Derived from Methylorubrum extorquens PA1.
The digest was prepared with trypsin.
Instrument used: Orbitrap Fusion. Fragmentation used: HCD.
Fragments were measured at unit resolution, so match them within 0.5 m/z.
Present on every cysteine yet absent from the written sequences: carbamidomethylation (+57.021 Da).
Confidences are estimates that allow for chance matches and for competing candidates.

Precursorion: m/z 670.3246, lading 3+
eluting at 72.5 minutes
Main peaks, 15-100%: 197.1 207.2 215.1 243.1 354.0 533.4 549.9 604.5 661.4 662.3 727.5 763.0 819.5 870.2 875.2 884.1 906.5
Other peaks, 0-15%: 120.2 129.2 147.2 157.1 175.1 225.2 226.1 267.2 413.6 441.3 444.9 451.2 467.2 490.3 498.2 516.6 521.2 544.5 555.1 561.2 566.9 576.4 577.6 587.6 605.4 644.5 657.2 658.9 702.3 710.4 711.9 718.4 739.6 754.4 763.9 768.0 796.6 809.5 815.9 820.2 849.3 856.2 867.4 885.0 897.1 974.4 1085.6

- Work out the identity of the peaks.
  175.1 y1+ +R, 533.4 y4+ +QMV, 267.2 y4++, 604.5 y5+ +A, 661.4 y6+ +G, 906.5 y8+ +NM, 727.5 y12++, 763.0 y13++ +A, 819.5 y14++ +L, 884.1 y15++ +E, 974.4 b8+, 157.1 y1-H2O+, 444.9 y8-H2O++, 718.4 y12-H2O++, 225.2 b2-H2O+, 467.2 b4-H2O+, 809.5 b7-H2O+, 1085.6 b9-H2O+, 215.1 a2+, 120.2 Imm-F, 662.3 y6+ M+1

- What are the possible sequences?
    EIELADRFENMGAQMVR, secure, 99%